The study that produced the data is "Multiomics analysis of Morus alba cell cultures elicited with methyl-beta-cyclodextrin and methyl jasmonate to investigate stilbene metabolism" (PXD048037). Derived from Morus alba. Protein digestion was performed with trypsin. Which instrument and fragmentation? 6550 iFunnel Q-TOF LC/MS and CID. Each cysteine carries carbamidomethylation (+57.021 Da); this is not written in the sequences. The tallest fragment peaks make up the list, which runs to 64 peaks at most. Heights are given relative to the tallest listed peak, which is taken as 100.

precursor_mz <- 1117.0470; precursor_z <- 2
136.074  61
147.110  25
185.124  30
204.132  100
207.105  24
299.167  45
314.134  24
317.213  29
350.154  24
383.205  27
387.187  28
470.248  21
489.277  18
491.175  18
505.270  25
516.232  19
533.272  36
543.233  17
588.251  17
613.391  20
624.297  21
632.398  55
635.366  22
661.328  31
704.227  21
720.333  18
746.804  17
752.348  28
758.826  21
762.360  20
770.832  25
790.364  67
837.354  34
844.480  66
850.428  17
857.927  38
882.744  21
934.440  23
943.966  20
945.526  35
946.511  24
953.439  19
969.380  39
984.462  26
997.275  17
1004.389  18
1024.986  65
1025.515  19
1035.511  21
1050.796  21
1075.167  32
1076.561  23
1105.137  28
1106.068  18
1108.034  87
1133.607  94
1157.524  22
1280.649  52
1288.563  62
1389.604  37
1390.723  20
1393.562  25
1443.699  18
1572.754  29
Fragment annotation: y2 +GK (204.132), y3 +L (317.213), y6 +LTT (632.398), y8 +PD (844.480), y9 +T (945.526), y10 +M (1076.561), y11 +G (1133.607), y12 +F (1280.649), y13 +Y (1443.699), y14 +E (1572.754), y19 2+ (1024.986), b6 (533.272), b7 +Q (661.328), b8 +E (790.364), b9 +Y (953.439), b11 +FG (1157.524), b12 +M (1288.563), b13 +T (1389.604), y18-H2O 2+ (934.440), parent-H2O 2+ (1108.034), int(TPD) (314.134), immonium Y (136.074)
Best match: LAYGGAQEYFGMTPDLTTLGK, probability 99%
Modifications: none | Error: +1.0 ppm | Intensity explained: 51% | Cleavages seen: 12 of 20 | Protein: glutamate-1-semialdehyde 2,1-aminomutase (L484_008822, W9R5H4) | Precursor neutral mass: 2232.079 Da | Order not shown by the fragments: L1-A2, Y3-A6, P14-D15, L16-T18, G20-K21